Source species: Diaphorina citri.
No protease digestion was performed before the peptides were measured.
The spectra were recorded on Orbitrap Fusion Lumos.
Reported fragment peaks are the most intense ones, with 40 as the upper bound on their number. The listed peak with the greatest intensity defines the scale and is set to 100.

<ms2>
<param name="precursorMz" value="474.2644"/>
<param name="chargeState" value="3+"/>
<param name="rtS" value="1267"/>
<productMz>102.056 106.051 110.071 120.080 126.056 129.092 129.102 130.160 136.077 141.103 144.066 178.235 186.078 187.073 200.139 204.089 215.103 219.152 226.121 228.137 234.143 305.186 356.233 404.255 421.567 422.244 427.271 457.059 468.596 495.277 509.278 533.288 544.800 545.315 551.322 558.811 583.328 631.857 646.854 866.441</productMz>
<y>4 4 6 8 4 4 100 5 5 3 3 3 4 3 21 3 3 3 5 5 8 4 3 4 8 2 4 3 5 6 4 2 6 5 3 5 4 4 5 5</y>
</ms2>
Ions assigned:
102.056  imm E
106.051  y1
120.080  imm F
226.121  b2-NH3
305.186  y3
356.233  b3
404.255  y4
427.271  b4
468.596  precursor-NH3+++
509.278  b9++
533.288  y10++
551.322  y5
558.811  b10++
646.854  y12++
866.441  y8
Top hit: KNIAKGEEFVAKS - 99%
Elemental formula: C63H105N17O20 | Calculated monoisotopic mass: 1419.7722 Da | Species: Diaphorina citri | Measured neutral mass: 1419.771 Da